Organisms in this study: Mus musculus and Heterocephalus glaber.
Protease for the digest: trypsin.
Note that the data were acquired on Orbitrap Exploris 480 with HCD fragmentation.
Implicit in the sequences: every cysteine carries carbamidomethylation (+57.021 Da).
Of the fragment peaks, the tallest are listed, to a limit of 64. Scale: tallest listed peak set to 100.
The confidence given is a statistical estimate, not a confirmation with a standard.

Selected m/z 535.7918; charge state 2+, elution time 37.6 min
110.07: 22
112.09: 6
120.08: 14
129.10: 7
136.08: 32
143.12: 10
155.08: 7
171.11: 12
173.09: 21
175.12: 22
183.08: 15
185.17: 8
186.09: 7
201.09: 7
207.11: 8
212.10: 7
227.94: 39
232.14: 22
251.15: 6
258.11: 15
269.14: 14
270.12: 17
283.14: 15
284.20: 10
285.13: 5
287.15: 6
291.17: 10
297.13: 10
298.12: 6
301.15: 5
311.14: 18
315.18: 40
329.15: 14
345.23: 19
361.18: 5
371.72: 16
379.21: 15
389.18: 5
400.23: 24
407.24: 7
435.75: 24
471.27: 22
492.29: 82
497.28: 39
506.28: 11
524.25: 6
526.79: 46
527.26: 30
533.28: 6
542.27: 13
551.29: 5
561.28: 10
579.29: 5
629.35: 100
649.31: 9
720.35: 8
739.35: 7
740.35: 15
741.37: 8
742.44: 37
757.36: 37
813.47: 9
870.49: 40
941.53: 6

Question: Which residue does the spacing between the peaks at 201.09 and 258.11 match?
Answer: Spacing 57.02 -> glycine (G), residue mass 57.02.

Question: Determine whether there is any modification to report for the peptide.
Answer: None.

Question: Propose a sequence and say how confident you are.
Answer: EAGALHFLGR (0.99)

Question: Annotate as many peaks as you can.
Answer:
- 629.35: y(5)
- 492.29: y(4)
- 526.79: p-H2O 2+
- 870.49: y(8)
- 315.18: y(5) 2+
- 742.44: y(6)
- 435.75: y(8) 2+
- 232.14: y(2)
- 175.12: y(1)
- 471.27: y(9) 2+
- 110.07: immonium H
- 173.09: a(2)
- 345.23: y(3)
- 311.14: b(4)-H2O
- 371.72: y(6) 2+
- 379.21: int GALH
- 183.08: b(2)-H2O
- 258.11: b(3)
- 120.08: immonium F
- 329.15: b(4)
- 171.11: int LG
- 561.28: b(6)-H2O
- 143.12: int LG-CO
- 813.47: y(7)
- 407.24: y(7) 2+
- 201.09: b(2)
- 251.15: int LH
- 941.53: y(9)
- 112.09: immonium R-NH3
- 551.29: a(6)
- 579.29: b(6)
- 285.13: int HF
- 301.15: a(4)

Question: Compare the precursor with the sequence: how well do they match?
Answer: Calculation gives m/z 535.7907, hence an error of +2.0 ppm.

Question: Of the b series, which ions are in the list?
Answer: b2, b3, b4 and b6.